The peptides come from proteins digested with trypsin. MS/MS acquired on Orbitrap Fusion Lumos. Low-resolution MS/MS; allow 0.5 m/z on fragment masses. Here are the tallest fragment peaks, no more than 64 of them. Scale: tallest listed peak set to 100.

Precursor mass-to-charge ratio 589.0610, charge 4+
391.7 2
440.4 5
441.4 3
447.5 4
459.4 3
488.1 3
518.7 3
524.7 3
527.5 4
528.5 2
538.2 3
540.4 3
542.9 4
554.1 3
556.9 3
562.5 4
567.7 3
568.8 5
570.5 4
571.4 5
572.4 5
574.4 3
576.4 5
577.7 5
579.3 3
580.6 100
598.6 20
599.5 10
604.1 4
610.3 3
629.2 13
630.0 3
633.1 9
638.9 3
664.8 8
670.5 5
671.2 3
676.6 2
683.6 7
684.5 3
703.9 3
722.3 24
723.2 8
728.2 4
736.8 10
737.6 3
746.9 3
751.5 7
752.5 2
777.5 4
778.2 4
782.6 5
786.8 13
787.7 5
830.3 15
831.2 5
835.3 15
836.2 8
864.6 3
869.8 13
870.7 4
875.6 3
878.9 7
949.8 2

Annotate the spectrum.
683.6 (y_6) | 629.2 (y_11++) | 664.8 (y_12++) | 722.3 (y_13++) | 830.3 (y_15++) | 440.4 (b_4) | 598.6 (b_6) | 869.8 (y_16-H2O++) | 580.6 (b_6-H2O or y_10++) | 633.1 (y_18-H2O+++ or y_18-NH3+++) | 786.8 (b_15++ or y_14++) | 599.5 (b_6 isotope) | 684.5 (y_6 isotope)

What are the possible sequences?
KVVISAPSEDAPMFVVGVNHEK
P(correct): 99%